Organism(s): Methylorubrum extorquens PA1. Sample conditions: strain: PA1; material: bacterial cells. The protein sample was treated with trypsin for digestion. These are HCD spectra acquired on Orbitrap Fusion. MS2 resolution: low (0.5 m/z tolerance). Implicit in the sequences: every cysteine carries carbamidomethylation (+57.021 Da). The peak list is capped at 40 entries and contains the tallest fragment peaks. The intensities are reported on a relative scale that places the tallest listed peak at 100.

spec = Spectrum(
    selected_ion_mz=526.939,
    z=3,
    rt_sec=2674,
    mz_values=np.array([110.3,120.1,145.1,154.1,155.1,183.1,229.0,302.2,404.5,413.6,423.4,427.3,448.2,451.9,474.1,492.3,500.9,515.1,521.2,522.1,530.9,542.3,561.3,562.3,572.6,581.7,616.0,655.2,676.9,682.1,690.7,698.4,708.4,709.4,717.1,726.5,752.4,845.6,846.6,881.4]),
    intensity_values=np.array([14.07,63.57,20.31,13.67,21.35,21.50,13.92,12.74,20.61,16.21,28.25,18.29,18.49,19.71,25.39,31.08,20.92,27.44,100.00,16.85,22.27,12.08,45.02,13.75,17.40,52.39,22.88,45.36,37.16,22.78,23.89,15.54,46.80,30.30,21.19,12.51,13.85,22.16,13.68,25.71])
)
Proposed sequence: QAAFTNTHFLTATR 99%
Modifications: none; Formula: C70H107N21O21; Calculated monoisotopic mass: 1577.7950 Da; Intensity explained: 56%; Bond coverage: 9 of 13; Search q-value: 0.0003
Marked peaks:
448.2	y4
561.3	y5
708.4	y6
845.6	y7
423.4	y7²⁺
474.1	y8²⁺
530.9	y9²⁺
581.7	y10²⁺
655.2	y11²⁺
690.7	y12²⁺
183.1	b2-NH3
427.3	b8-H2O²⁺
500.9	b9-H2O²⁺
521.2	precursor-H2O³⁺
120.1	immonium F
562.3	y5 isotope
846.6	y7 isotope